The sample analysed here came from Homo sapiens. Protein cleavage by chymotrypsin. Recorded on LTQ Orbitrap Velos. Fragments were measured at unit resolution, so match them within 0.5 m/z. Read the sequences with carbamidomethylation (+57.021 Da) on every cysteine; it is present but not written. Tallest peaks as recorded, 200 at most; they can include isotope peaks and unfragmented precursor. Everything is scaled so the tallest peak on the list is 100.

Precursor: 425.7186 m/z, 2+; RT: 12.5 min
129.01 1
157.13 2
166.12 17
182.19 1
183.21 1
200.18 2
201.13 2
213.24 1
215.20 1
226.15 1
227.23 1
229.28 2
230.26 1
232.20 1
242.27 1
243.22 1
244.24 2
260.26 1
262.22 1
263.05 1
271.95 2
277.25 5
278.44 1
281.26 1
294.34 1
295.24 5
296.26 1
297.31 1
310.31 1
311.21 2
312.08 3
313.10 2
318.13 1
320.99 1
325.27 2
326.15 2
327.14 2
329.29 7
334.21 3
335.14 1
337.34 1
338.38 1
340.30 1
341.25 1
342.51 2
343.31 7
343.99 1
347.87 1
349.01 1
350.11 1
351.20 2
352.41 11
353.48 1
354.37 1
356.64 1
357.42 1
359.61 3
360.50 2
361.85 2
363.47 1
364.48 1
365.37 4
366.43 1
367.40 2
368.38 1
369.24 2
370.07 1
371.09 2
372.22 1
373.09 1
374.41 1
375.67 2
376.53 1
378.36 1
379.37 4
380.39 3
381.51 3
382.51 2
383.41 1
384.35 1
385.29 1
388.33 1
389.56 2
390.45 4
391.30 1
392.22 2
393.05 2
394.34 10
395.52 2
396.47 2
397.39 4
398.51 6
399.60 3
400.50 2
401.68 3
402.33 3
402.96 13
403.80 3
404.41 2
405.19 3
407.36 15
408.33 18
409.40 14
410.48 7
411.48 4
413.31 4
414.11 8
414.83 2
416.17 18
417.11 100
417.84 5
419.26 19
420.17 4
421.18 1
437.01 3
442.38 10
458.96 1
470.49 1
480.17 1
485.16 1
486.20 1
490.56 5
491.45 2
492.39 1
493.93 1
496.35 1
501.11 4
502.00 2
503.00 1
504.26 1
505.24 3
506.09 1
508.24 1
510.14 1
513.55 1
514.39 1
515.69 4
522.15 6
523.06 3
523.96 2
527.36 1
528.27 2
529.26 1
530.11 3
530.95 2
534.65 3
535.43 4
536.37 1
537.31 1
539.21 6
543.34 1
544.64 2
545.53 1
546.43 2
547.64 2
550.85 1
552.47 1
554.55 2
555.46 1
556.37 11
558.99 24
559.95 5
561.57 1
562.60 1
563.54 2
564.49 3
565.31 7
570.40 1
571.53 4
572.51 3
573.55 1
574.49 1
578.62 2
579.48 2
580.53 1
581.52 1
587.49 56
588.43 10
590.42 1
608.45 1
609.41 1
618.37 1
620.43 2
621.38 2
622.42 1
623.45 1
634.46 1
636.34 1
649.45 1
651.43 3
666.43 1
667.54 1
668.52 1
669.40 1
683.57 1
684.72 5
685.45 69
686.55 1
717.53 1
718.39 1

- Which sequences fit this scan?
  KAELNEF, firm, 99%

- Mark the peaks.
  166.12 (y1), 277.25 (y2-18), 295.24 (y2), 311.21 (b3-18), 329.29 (b3), 417.11 (p-18^2), 442.38 (b4), 556.37 (b5), 651.43 (y5), 685.45 (b6), 686.55 (b6 13C)

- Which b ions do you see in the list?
  b3, b4, b5 and b6.

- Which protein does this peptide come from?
  Small ribosomal subunit protein uS3 (RPS3, P23396), residues 18 to 24.